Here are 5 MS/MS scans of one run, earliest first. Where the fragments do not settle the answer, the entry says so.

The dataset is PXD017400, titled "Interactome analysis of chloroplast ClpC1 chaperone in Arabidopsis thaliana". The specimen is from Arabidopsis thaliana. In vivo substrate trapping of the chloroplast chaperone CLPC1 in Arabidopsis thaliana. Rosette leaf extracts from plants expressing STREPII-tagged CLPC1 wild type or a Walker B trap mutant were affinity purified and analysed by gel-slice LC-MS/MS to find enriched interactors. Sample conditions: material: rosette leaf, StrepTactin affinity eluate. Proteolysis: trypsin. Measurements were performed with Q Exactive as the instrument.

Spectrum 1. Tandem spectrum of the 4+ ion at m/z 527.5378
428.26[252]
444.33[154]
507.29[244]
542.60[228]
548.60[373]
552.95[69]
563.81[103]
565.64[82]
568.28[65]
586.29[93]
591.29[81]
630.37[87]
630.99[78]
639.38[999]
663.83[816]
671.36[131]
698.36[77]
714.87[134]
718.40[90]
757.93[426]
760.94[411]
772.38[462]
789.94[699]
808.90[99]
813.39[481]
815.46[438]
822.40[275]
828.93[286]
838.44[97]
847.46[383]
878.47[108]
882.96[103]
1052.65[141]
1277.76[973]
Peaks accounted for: 1052.65 -> y9; 1277.76 -> y11; 639.38 -> y11++; 789.94 -> y14++; 847.46 -> y15++; 882.96 -> y16++; 838.44 -> y15-H2O++; 568.28 -> b7-H2O
Putative peptide: VVSGADGPM(+15.99)PQTKEHILLAK
P(correct): 0.90
Calculated monoisotopic mass: 2106.1143 Da; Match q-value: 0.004; Order taken from the database: V1-G4, G7-M9, P10-Q11, T12-K20

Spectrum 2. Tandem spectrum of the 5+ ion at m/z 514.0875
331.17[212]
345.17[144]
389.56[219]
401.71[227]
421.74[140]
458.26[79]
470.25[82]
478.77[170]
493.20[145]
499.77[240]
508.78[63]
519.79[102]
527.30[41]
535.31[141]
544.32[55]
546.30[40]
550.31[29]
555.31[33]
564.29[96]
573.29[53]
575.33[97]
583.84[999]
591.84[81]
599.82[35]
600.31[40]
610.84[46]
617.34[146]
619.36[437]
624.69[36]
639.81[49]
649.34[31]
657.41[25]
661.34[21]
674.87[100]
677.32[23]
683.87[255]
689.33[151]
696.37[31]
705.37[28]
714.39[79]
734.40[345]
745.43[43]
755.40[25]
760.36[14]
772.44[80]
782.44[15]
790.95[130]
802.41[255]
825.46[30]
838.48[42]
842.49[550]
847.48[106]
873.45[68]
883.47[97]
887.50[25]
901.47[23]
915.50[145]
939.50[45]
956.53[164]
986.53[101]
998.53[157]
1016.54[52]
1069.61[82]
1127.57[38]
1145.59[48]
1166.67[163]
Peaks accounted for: 546.30 -> y4; 617.34 -> y5; 745.43 -> y6; 842.49 -> y7; 421.74 -> y7++; 956.53 -> y8; 478.77 -> y8++; 1069.61 -> y9; 535.31 -> y9++; 1166.67 -> y10; 583.84 -> y10++; 389.56 -> y10+++; 619.36 -> y11++; 683.87 -> y12++; 734.40 -> y13++; 790.95 -> y14++; 847.48 -> y15++; 677.32 -> b6; 873.45 -> b8; 986.53 -> b9; 550.31 -> b10++; 600.31 -> y5-NH3; 825.46 -> y7-NH3; 939.50 -> y8-NH3; 470.25 -> y8-NH3++; 575.33 -> y10-NH3++; 610.84 -> y11-NH3++; 674.87 -> y12-H2O++; 782.44 -> y14-NH3++; 838.48 -> y15-H2O++; 591.84 -> b11-H2O++; 689.33 -> int(PEEHPV)
Putative peptide: IAPEEHPVLLTEAPLNPKANREK
P(correct): 0.85
Calculated monoisotopic mass: 2565.3915 Da; Order taken from the database: I1-H6, P7-V8, N20-K23

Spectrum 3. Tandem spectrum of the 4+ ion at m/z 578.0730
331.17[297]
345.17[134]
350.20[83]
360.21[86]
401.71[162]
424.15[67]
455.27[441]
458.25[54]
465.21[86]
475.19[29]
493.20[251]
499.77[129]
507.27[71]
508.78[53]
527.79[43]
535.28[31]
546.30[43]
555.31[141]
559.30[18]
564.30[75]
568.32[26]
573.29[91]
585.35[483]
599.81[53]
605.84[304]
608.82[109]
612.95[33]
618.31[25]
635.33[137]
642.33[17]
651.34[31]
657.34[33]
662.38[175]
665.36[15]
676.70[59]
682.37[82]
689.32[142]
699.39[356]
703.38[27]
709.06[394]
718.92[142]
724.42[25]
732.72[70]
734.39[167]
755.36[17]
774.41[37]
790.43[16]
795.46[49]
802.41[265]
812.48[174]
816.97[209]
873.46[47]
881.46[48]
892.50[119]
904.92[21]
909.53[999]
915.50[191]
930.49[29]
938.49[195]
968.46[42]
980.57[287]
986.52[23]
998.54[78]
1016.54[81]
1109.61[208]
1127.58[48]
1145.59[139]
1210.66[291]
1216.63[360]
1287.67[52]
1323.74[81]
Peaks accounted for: none made
Putative peptide: unknown

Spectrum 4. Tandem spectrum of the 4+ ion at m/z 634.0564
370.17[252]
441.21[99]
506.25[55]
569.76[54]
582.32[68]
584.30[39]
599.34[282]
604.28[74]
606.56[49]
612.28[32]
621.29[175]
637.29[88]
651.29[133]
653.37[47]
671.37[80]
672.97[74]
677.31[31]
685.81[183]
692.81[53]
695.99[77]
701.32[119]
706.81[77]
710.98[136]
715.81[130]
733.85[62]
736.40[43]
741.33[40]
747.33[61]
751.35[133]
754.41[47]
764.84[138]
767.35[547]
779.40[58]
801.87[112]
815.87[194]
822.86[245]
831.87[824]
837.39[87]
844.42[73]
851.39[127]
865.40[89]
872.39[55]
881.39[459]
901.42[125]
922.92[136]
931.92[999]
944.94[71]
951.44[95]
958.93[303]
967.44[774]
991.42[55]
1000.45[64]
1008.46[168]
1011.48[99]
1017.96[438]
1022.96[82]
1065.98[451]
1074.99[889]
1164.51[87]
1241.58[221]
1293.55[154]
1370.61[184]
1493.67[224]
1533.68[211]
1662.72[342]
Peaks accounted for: 370.17 -> y3; 441.21 -> y4; 604.28 -> y5; 741.33 -> y6; 1011.48 -> y8; 1241.58 -> y10; 621.29 -> y10++; 1370.61 -> y11; 685.81 -> y11++; 1533.68 -> y12; 767.35 -> y12++; 1662.72 -> y13; 831.87 -> y13++; 881.39 -> y14++; 931.92 -> y15++; 967.44 -> y16++; 1017.96 -> y17++; 1074.99 -> y18++; 671.37 -> b7; 612.28 -> y10-H2O++; 822.86 -> y13-H2O++; 872.39 -> y14-H2O++; 922.92 -> y15-H2O++; 958.93 -> y16-NH3++; 1065.98 -> y18-H2O++; 582.32 -> b6-H2O; 653.37 -> b7-H2O; 754.41 -> b8-H2O
Putative peptide: GITINTATVEYETENRHYAHVD
P(correct): 0.99
Calculated monoisotopic mass: 2532.1881 Da; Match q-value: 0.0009; Order taken from the database: G1-I4, T13-E14, N15-R16, H20-D22

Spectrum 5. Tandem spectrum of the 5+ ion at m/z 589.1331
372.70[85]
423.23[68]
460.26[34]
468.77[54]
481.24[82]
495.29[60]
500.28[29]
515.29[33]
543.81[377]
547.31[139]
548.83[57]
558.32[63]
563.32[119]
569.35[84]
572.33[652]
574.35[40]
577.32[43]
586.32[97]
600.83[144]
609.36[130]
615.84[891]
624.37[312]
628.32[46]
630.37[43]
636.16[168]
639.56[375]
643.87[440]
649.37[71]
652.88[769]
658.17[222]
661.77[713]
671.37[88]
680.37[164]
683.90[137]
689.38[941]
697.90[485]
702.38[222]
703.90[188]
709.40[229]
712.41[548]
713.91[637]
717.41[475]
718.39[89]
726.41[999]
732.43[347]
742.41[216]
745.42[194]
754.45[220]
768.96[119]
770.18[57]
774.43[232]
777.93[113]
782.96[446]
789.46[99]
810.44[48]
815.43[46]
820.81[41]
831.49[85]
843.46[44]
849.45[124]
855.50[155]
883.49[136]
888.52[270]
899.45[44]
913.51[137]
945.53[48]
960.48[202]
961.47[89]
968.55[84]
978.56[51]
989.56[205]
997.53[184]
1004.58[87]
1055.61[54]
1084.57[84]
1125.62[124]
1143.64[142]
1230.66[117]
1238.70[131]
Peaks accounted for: 547.31 -> y5; 732.43 -> y7; 831.49 -> y8; 888.52 -> y9; 989.56 -> y10; 495.29 -> y10++; 543.81 -> y11++; 1143.64 -> y12; 572.33 -> y12++; 1230.66 -> y13; 615.84 -> y13++; 689.38 -> y14++; 569.35 -> b5; 468.77 -> b8++; 609.36 -> b11++; 652.88 -> b12++; 726.41 -> b13++; 782.96 -> b14++; 1125.62 -> y12-H2O; 563.32 -> y12-H2O++; 680.37 -> y14-H2O++; 810.44 -> y16-H2O++; 649.37 -> b6-NH3; 460.26 -> b8-NH3++; 600.83 -> b11-NH3++; 643.87 -> b12-H2O++; 717.41 -> b13-H2O++; 774.43 -> b14-NH3++
Putative peptide: VGLK(+57.02)NPNRPIASFIFSGPTGVGKSELAK
P(correct): 0.40
Alternative assignments: (+57.02)-VGLKNPNRPIASFIFSGPTGVGKSELAK, 0.30
The peaks do not settle the modification site.